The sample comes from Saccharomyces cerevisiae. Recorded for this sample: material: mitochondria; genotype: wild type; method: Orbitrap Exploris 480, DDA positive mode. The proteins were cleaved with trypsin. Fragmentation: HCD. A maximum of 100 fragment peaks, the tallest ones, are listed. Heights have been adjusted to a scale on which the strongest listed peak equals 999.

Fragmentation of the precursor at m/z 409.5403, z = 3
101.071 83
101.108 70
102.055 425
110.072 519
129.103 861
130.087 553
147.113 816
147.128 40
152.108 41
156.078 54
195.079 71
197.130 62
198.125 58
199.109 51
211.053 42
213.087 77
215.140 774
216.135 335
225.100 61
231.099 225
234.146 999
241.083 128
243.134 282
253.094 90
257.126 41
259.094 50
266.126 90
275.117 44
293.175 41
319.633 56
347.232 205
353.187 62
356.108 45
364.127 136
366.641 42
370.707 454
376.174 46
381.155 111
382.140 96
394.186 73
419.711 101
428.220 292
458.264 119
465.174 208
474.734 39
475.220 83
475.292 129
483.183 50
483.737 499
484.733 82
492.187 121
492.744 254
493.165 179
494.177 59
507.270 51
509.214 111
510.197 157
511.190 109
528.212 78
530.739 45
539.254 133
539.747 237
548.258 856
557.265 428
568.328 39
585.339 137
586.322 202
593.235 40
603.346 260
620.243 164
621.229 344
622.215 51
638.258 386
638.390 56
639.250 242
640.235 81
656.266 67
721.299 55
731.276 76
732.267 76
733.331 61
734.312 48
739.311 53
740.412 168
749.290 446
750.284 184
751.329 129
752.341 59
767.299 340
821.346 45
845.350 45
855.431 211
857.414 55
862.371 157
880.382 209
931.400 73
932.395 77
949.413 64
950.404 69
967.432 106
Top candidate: LEEDHQQLSK
Reliability: very high, 99%
Modified residues: none | Matched intensity: 68% | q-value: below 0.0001 | From protein: Large ribosomal subunit protein bL9m (MRPL50, P53724) | Location: 80-89 | Residues whose order the peaks leave open: none
Peaks accounted for: 147.113: y1, 234.146: y2, 347.232: y3, 475.292: y4, 603.346: y5, 740.412: y6, 370.707: y6 2+, 855.431: y7, 428.220: y7 2+, 492.744: y8 2+, 557.265: y9 2+, 243.134: b2, 880.382: b7, 129.103: y1-H2O, 130.087: y1-NH3, 216.135: y2-H2O, 458.264: y4-NH3, 585.339: y5-H2O, 586.322: y5-NH3, 293.175: y5-H2O 2+, 419.711: y7-NH3 2+, 483.737: y8-H2O 2+, 548.258: y9-H2O 2+, 734.312: b6-H2O, 862.371: b7-H2O, 215.140: a2, 225.100: internal-DH-CO, 231.099: internal-EE-CO, 241.083: internal-EE-H2O, 253.094: internal-DH, 257.126: internal-QQ, 259.094: internal-EE, 266.126: internal-HQ, 364.127: internal-EDH-H2O, 381.155: internal-DHQ, 382.140: internal-EDH, 394.186: internal-HQQ, 507.270: internal-HQQL, 509.214: internal-DHQQ, 510.197: internal-EDHQ, 101.071: Imm-Q, 101.108: Imm-K, 102.055: Imm-E, 110.072: Imm-H